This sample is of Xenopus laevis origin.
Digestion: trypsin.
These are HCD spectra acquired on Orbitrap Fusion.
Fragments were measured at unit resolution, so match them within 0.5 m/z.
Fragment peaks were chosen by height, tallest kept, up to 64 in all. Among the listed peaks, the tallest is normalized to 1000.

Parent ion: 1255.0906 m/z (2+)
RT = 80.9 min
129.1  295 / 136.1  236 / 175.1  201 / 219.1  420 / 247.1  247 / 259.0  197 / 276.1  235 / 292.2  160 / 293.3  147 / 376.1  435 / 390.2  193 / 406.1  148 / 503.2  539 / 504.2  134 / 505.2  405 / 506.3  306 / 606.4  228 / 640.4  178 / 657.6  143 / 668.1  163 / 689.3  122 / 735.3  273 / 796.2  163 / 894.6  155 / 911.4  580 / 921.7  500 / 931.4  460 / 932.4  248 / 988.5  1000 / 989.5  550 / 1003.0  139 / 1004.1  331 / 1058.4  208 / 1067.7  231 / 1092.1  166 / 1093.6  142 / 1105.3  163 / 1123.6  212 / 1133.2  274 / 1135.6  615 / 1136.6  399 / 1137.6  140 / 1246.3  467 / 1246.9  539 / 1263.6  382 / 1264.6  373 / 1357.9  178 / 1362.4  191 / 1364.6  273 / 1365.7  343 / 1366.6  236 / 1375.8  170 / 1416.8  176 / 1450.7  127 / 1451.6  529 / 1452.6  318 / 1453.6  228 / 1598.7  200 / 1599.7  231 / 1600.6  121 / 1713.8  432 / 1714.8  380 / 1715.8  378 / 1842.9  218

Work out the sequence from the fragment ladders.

Since the precursor at m/z 1255.0906 has charge 2+, its neutral mass is 2508.167 Da.

y fragments, read from the C-terminus, starting with one water and one proton (19.018):
y1 175.1: +156.1 = R
y2 276.1: +101.0 = T
y3 390.2: +114.1 = N
y4 503.2: +113.0 = L/I
y5 606.4: +103.2 = C
y6 735.3: +128.9 = E
y8 931.4: +196.1 = maybe P + V; order not shown
y9 988.5: +57.1 = G
y10 1135.6: +147.1 = F
y11 1263.6: +128.0 = K/Q
y12 1364.6: +101.0 = T
y13 1451.6: +87.0 = S
y14 1598.7: +147.1 = F
y15 1713.8: +115.1 = D
Interval from the last y ion to the full peptide (MH+): 795.4 = a gap (residues unknown)

From a start of one proton (1.007), the b ions read from the N-terminal end:
b2 247.1: +246.1 = maybe D + M, or F + V, or M(+15.99) + V; order not shown
b3 376.1: +129.0 = E
b4 505.2: +129.1 = E
b6 796.2: +291.0 = maybe K/Q + Y; order not shown
b7 911.4: +115.2 = D
b8 1058.4: +147.0 = F

These steps get as far as <gap 246.1>EE<gap 291.0>DFST(K/Q)FG<gap 196.1>ECLNTR, leaving the gaps open. Any L could be I.

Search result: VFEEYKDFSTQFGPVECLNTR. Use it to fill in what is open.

VF weighs 246.137, for the gap of 246.1.
YK weighs 291.158, for the gap of 291.0.
PV weighs 196.121, for the gap of 196.1.
The peptide's calculated mass is 2508.163 Da.

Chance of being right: 0.99
Interpreted peaks: 175.1 is y1, 276.1 is y2, 390.2 is y3, 503.2 is y4, 606.4 is y5, 735.3 is y6, 931.4 is y8, 988.5 is y9, 1135.6 is y10, 1263.6 is y11, 1364.6 is y12, 1451.6 is y13, 1598.7 is y14, 1713.8 is y15, 921.7 is y16^2+, 1003.0 is y17^2+, 1067.7 is y18^2+, 247.1 is b2, 376.1 is b3, 505.2 is b4, 796.2 is b6, 911.4 is b7, 1058.4 is b8, 1004.1 is b17^2+, 259.0 is y2-NH3, 219.1 is a2, 1246.3 is precursor-H2O^2+, 1246.9 is precursor-NH3^2+, 136.1 is Y immonium, 504.2 is y4 M+1, 932.4 is y8 M+1, 989.5 is y9 M+1, 1136.6 is y10 M+1, 1264.6 is y11 M+1, 1452.6 is y13 M+1, 1599.7 is y14 M+1, 1714.8 is y15 M+1